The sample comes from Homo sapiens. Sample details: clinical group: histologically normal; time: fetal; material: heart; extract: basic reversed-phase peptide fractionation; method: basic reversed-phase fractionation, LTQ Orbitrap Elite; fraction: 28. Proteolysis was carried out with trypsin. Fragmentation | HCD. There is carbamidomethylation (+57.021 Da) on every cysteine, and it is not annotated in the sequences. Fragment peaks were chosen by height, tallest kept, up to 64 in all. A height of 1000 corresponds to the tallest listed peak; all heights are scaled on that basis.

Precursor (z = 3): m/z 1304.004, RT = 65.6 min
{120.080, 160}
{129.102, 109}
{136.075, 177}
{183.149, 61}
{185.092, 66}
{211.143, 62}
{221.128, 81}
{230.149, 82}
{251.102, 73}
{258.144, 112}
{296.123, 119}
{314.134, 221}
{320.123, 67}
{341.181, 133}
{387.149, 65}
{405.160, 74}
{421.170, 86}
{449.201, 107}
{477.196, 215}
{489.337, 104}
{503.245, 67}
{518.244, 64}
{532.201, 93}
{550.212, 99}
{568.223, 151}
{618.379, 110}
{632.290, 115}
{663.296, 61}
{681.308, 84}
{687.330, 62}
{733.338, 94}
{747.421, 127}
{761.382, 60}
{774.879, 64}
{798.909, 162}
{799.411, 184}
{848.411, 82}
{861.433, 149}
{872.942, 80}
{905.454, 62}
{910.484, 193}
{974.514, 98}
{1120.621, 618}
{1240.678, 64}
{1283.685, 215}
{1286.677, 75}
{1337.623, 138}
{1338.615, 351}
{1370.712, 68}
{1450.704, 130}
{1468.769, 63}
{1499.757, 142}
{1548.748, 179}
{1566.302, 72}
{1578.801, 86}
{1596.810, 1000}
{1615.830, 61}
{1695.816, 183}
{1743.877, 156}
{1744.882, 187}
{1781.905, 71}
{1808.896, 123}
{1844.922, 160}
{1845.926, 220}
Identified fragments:
Imm-F: 120.08
y1-H2O: 129.10
Imm-Y: 136.08
int(PL-CO): 183.15
int(PS): 185.09
int(PL): 211.14
int(TK): 230.15
b2: 251.10
int(TGV): 258.14
int(PSE-H2O): 296.12
int(PSE): 314.13
b3-H2O: 320.12
int(SSTE): 405.16
b4-H2O: 421.17
int(PSEY): 477.20
y4: 489.34
int(EYPI): 503.25
b5-H2O: 550.21
b5: 568.22
y5: 618.38
int(PIYEE): 632.29
b6-H2O: 663.30
b6: 681.31
int(PSEYPI): 687.33
int(PIYEET): 733.34
y6: 747.42
b14^2+: 774.88
y13^2+: 798.91
y13^2+ isotope: 799.41
b15^2+: 848.41
y7: 910.48
y9: 1120.62
y10: 1283.69
y22^2+: 1286.68
b12: 1338.62
y12: 1499.76
b14: 1548.75
y13-H2O: 1578.80
y13: 1596.81
b15: 1695.82
y14: 1743.88
y14 isotope: 1744.88
b16: 1808.90
y15: 1844.92
y15 isotope: 1845.93
Rank 1: YSSTEIVEGTRDPLFLTGVTFPSEYPIYEETKIK, probability 0.99
Modified residues: none; Elemental formula: C180H273N39O58; Calculated monoisotopic mass: 3908.9612 Da; Share of listed intensity explained: 81%; Protein match: Inositol polyphosphate 4-phosphatase type II (INPP4B, O15327); Taxon: Homo sapiens; Measured neutral mass: 3908.990 Da; Stretches of unproven order: Y1-S2, S3-E5, V7-D12, P13-L14, T17-V19, S23-E24, P26-I27, T31-K34